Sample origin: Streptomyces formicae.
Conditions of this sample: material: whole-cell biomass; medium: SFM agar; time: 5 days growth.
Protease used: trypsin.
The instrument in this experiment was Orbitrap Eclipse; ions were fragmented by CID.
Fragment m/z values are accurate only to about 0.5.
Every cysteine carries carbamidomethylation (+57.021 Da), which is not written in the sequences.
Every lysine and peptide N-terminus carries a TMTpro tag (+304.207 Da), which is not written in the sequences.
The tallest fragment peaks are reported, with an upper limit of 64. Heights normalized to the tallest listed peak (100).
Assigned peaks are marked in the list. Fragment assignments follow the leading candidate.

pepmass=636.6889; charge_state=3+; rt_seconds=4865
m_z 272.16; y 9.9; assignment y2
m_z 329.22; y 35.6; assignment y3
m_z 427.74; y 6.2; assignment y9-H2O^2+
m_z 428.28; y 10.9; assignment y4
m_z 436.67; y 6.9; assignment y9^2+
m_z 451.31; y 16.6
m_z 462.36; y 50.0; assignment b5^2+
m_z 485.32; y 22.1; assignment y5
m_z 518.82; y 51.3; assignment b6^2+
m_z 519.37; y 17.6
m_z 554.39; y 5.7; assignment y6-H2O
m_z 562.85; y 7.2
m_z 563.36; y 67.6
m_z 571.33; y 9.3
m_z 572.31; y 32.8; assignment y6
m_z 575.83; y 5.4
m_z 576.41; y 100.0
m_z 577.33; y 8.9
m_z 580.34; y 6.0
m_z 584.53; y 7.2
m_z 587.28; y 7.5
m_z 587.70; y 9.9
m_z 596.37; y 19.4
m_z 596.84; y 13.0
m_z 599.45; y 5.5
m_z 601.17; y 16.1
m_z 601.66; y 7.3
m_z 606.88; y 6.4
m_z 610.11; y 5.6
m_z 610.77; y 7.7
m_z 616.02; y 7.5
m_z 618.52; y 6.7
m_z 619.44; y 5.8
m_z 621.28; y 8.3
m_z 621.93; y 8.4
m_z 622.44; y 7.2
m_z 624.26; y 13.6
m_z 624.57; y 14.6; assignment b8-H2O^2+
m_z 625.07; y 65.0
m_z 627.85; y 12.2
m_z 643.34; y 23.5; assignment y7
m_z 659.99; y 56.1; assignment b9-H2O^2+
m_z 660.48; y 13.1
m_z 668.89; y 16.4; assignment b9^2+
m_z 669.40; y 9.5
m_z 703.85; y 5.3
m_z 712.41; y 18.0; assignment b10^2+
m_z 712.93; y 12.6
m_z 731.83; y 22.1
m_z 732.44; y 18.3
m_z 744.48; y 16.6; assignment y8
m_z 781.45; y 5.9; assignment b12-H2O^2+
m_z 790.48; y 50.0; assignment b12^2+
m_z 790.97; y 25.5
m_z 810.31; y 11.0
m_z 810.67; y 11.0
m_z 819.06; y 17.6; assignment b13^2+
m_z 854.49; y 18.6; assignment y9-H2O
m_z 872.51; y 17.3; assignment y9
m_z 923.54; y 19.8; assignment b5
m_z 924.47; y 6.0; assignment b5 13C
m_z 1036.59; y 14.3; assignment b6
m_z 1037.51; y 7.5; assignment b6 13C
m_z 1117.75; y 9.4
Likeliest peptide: QTFELLQTASGVGPR
Confidence in the match: firm
Molecular formula: C78[13C]7H139N21[15N]2O26; Precursor error: +0.6 ppm; Share of listed intensity explained: 46%; Cleavages seen: 9 of 14; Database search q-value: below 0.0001; From protein: Holliday junction branch migration complex subunit RuvA (ruvA, A0A291Q3L8); Protein's organism: Streptomyces formicae; Residues whose order the peaks leave open: Q1-L5, P14-R15